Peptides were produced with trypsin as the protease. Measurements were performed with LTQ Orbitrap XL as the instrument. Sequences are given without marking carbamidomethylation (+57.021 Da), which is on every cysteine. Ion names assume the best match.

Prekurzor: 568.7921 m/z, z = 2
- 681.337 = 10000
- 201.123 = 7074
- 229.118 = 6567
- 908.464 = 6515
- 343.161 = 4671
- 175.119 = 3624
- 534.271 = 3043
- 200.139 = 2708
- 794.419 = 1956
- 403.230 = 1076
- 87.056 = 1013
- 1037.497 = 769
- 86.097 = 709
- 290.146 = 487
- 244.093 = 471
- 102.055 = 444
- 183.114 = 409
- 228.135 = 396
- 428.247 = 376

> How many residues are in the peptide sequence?
9 residues long.

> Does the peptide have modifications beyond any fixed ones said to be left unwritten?
No modification to report.

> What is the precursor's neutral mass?
It is 1135.570 Da, since (m/z − 1.00728) × 2 gives that value.

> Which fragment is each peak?
| m/z | ion |
|---|---|
| 86.10 | imm(L/I) |
| 87.06 | imm(N) |
| 102.06 | imm(E) |
| 175.12 | y1+ |
| 200.14 | int NI-CO |
| 201.12 | a2+ |
| 228.14 | int NI |
| 229.12 | b2+ |
| 244.09 | int EN |
| 290.15 | y2+ |
| 343.16 | b3+ |
| 403.23 | y3+ |
| 534.27 | y4+ |
| 681.34 | y5+ |
| 794.42 | y6+ |
| 908.46 | y7+ |
| 1037.50 | y8+ |

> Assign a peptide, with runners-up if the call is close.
{"VENIFMIDR": "very strong"}

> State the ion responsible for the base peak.
m/z 681.337 represents y5+, namely the last 5 residues (FMIDR), charge 1+.

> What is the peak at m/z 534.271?
m/z 534.271 is labelled y4+, which refers to the last 4 residues (MIDR), charge 1+.

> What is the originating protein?
NADP-dependent malic enzyme (maeB, Q88CU5), residues 212 to 220.